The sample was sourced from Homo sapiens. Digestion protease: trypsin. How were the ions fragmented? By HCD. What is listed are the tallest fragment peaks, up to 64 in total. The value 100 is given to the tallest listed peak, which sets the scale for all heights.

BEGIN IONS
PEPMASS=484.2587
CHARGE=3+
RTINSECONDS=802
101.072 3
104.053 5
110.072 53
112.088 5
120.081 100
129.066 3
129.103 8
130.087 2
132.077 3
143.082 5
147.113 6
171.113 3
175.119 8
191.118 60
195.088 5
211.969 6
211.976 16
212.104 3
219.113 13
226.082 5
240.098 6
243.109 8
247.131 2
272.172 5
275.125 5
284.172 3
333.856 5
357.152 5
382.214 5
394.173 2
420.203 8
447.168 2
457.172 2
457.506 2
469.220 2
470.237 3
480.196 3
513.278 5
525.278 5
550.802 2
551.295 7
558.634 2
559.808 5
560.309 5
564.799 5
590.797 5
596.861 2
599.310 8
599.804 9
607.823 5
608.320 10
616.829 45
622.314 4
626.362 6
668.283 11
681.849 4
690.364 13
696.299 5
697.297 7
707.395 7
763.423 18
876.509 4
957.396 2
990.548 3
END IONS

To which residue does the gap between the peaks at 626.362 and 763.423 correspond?
Measured gap 137.061 versus residue mass 137.059: a match to histidine (H).

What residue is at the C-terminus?
The residue is lysine (K).

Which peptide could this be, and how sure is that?
#1 AFNQNIHLTQHK, probability 99%

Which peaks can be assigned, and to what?
147.113 → y1+
284.172 → y2+
513.278 → y4+
626.362 → y5+
763.423 → y6+
382.214 → y6++
876.509 → y7+
990.548 → y8+
559.808 → y9++
616.829 → y10++
690.364 → y11++
219.113 → b2+
129.103 → y1-H2O+
130.087 → y1-NH3+
550.802 → y9-H2O++
551.295 → y9-NH3++
607.823 → y10-H2O++
608.320 → y10-NH3++
681.849 → y11-NH3++
191.118 → a2+
243.109 → internal-NQ
357.152 → internal-NQN
470.237 → internal-NQNI
101.072 → immonium Q
110.072 → immonium H
120.081 → immonium F
560.309 → y9++ iso1